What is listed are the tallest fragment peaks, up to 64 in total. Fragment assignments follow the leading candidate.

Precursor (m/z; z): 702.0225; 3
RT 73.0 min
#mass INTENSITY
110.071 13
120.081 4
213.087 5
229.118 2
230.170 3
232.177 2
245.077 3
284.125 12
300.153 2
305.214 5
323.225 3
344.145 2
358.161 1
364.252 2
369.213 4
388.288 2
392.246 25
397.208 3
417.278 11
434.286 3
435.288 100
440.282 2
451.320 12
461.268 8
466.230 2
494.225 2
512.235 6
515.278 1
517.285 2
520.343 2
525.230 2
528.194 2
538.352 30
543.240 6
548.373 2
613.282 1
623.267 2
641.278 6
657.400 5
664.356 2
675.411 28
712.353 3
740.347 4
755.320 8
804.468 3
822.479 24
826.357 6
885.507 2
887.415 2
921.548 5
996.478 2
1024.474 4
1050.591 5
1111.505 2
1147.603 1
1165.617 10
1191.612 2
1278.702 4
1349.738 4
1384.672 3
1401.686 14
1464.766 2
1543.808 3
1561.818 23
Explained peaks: 451.320 y1 +K[+304.2071]; 538.352 y2 +S; 675.411 y3 +H; 822.479 y4 +F; 921.548 y5 +V; 1050.591 y6 +E; 1165.617 y7 +D; 1278.702 y8 +I; 1349.738 y9 +A; 1464.766 y10 +D; 1561.818 y11 +P; 392.246 b1 +[+304.2071]-S; 543.240 b2 +C[+47.9847]; 755.320 b4 +PD; 826.357 b5 +A; 520.343 y2-H2O; 657.400 y3-H2O; 804.468 y4-H2O; 517.285 y6-NH3(2+); 1147.603 y7-H2O; 1543.808 y11-H2O; 525.230 b2-H2O; 364.252 a1; 213.087 PD internal; 229.118 ID internal; 245.077 DE internal; 284.125 PDA internal; 300.153 DAI internal; 344.145 DEV internal; 358.161 IDE internal; 397.208 PDAI internal; 512.235 PDAID internal; 641.278 PDAIDE internal; 110.071 immonium H; 120.081 immonium F; 305.214 cleaved tag
Proposed sequence: [+304.2071]-SC[+47.9847]PDAIDEVFHSK[+304.2071], probability 0.90
Mods: a TMTpro tag on the N-terminus, trioxidation on C2 and a TMTpro tag on K13; Elemental formula: C78[13C]14H144N18[15N]4O31S; Mass error: +0.8 ppm; Backbone bonds with an ion: 12 of 12; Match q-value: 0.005; Precursor neutral mass: 2103.046 Da

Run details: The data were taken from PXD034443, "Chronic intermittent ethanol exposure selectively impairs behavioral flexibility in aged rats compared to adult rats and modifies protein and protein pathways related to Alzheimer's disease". Source organism: Rattus norvegicus. Proteins were cut into peptides with trypsin. Instrument: Q Exactive HF.